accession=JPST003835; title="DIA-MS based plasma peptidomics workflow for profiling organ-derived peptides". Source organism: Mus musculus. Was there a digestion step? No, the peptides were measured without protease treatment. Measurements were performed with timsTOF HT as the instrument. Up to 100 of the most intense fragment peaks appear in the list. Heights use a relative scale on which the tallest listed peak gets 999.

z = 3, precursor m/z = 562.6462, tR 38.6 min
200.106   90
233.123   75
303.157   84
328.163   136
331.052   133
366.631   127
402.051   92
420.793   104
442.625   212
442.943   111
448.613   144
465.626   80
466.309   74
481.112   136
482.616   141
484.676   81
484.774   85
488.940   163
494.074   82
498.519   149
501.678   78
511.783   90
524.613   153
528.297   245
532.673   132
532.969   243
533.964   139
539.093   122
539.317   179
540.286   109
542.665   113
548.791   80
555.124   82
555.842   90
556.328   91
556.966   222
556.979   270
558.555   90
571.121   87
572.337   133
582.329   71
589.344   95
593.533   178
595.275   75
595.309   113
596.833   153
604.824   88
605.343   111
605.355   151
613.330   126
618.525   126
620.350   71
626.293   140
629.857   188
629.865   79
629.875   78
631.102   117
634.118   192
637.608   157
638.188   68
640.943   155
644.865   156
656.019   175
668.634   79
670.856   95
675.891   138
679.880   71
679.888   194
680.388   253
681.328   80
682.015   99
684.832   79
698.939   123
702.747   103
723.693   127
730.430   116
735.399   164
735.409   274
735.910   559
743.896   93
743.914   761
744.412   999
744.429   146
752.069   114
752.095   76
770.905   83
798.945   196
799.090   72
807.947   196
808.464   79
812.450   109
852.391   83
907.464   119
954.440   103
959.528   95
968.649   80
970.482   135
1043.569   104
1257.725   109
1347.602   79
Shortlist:
* AQQTFVDRLVHLMK, probability 90%
PTMs: none
Chemical formula: C75H124N22O20S
Mass error: +5.0 ppm
Cleavages seen: 5 of 13
Order taken from the database: F5-V10, H11-K14
Identified fragments:
y12 2+ 13C: 744.412
y12 2+: 743.914
y11 2+ 13C: 680.388
y4: 528.297
parent-NH3 3+: 556.966
y13-H2O 2+: 798.945
y13 2+: 807.947
y11 2+: 679.888
y12-NH3 2+: 735.399
b3: 328.163
y10: 1257.725
b2: 200.106
y10-H2O 2+: 620.350